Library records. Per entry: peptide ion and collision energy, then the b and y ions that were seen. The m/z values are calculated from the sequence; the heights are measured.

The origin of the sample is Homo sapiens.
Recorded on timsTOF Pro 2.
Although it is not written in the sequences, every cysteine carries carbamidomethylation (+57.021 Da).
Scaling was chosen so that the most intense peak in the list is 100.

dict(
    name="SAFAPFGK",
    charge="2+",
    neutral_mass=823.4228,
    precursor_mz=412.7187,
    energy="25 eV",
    mz=np.array([306.145,351.203,448.255,519.293,621.303,666.361,737.398]),
    RelativeIntensity=np.array([56.15,63.04,100.00,60.25,68.51,72.61,15.06]),
    assignment=["b3","y3","y4","y5","b6","y6","y7"]
)

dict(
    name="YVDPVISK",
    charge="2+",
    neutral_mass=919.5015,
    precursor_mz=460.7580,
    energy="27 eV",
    mz=np.array([263.139,347.229,378.166,446.297,475.219,543.350,574.287,658.377,687.371,757.445,774.403]),
    RelativeIntensity=np.array([39.16,80.42,65.04,30.76,36.35,100.00,79.74,69.24,27.98,37.06,27.98]),
    assignment=["b2","y3","b3","y4","b4","y5","b5","y6","b6","y7","b7"]
)

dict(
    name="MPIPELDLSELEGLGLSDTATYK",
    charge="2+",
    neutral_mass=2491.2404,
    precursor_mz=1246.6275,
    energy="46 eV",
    mz=np.array([229.101,411.224,439.237,583.309,698.336,785.368,796.391,909.475,955.473,1125.579,1254.621,1367.676]),
    RelativeIntensity=np.array([79.00,32.10,25.93,67.92,51.86,34.57,16.05,100.00,46.92,44.43,14.82,39.50]),
    assignment=["b2","y3","b4","y5","y6","y7","b7","b8","y9","y11","y12","b12"]
)

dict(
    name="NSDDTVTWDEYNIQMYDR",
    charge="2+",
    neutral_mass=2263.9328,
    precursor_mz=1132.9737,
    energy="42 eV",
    mz=np.array([202.082,453.209,533.184,584.250,632.252,712.308,733.300,825.392,919.379,939.435,1034.406,1102.499,1231.541,1326.512,1346.568,1532.647,1633.695]),
    RelativeIntensity=np.array([77.00,22.12,66.36,55.76,100.00,51.32,47.78,31.86,81.40,71.68,40.70,49.56,47.78,8.85,56.64,64.60,46.02]),
    assignment=["b2","y3","b5","y4","b6","y5","b7","y6","b8","y7","b9","y8","y9","b11","y10","y11","y12"]
)

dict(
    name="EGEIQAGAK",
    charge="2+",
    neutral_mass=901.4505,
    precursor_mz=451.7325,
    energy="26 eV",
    mz=np.array([275.171,316.114,346.208,474.267,557.257,587.351,628.294,716.394,756.352,773.415]),
    RelativeIntensity=np.array([22.14,18.21,46.07,100.00,4.28,57.86,14.28,14.28,22.14,46.78]),
    assignment=["y3","b3","y4","y5","b5","y6","b6","y7","b8","y8"]
)

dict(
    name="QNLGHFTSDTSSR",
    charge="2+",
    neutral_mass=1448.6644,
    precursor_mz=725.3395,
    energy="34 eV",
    mz=np.array([356.193,450.231,550.273,652.290,697.342,753.337,885.421,1000.448,1037.465]),
    RelativeIntensity=np.array([68.85,53.22,100.00,58.45,48.05,94.82,31.18,46.75,62.35]),
    assignment=["b3","y4","b5","y6","b6","y7","b8","b9","y9"]
)

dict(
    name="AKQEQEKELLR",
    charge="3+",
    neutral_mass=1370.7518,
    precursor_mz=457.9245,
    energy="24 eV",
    mz=np.array([200.139,288.203,401.287,458.267,530.330,542.785,586.817,658.425,787.467,915.526]),
    RelativeIntensity=np.array([6.95,43.07,38.89,100.00,28.47,40.28,58.35,6.95,50.68,26.39]),
    assignment=["b2","y2","y3","y7^2+","y4","b9^2+","y9^2+","y5","y6","y7"]
)

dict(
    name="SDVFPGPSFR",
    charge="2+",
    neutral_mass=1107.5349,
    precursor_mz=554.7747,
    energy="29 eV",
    mz=np.array([203.066,302.135,322.187,409.219,449.203,506.272,546.256,563.294,603.277,660.346,807.415,906.483]),
    RelativeIntensity=np.array([5.07,19.75,5.98,8.87,14.86,12.14,11.96,19.20,6.16,100.00,20.84,6.16]),
    assignment=["b2","b3","y2","y3","b4","y4","b5","y5","b6","y6","y7","y8"]
)

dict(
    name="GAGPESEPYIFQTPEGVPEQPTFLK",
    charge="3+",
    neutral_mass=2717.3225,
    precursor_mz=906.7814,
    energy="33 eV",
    mz=np.array([260.197,412.183,499.215,529.798,605.366,628.257,671.356,721.880,733.424,785.909,859.443,862.467,888.373,915.985,959.520,1001.457,1046.043,1058.588,1115.609,1148.526,1276.584,1341.705,1377.632]),
    RelativeIntensity=np.array([62.35,56.98,27.95,61.28,52.69,36.55,100.00,40.87,55.91,69.87,90.33,25.81,23.66,40.87,93.55,37.65,53.76,10.75,25.81,38.72,34.40,58.06,12.90]),
    assignment=["y2","b5","b6","y9^2+","y5","b7","y12^2+","y13^2+","y6","y14^2+","y15^2+","y7","b9","y16^2+","y8","b10","y18^2+","y9","y10","b11","b12","y12","b13"]
)

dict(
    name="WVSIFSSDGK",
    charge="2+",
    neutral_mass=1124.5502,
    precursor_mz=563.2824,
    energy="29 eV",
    mz=np.array([204.134,286.155,319.161,373.187,406.193,486.271,493.225,633.340,640.294,720.372,753.378,807.404,840.410,922.430,939.478,979.452]),
    RelativeIntensity=np.array([18.90,33.94,15.03,22.62,10.34,7.11,26.98,9.53,33.45,7.11,30.86,13.40,100.00,9.05,27.95,4.85]),
    assignment=["y2","b2","y3","b3","y4","b4","y5","b5","y6","b6","y7","b7","y8","b8","y9","b9"]
)

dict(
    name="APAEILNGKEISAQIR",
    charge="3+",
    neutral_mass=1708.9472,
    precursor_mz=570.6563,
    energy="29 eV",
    mz=np.array([240.134,288.203,369.177,416.262,482.261,487.299,501.291,512.277,558.312,568.819,574.331,595.345,612.335,614.854,671.396,687.415,709.388,735.917,766.409,771.436,816.457,819.962,894.504,944.552,1001.574,1023.547,1115.617,1228.701,1294.700,1470.828]),
    RelativeIntensity=np.array([14.12,12.76,19.81,15.04,14.58,15.72,12.76,32.57,23.01,13.67,41.46,17.31,15.04,25.51,27.56,19.13,5.47,24.38,6.15,100.00,21.41,15.26,10.71,5.92,11.85,3.19,10.48,4.78,9.56,5.01]),
    assignment=["b3","y2","b4","y3","b5","y4","y9^2+","b10^2+","y10^2+","b11^2+","y5","b6","b12^2+","y11^2+","y12^2+","y6","b7","y13^2+","b8","y14^2+","y7","y15^2+","b9","y8","y9","b10","y10","y11","b13","y13"]
)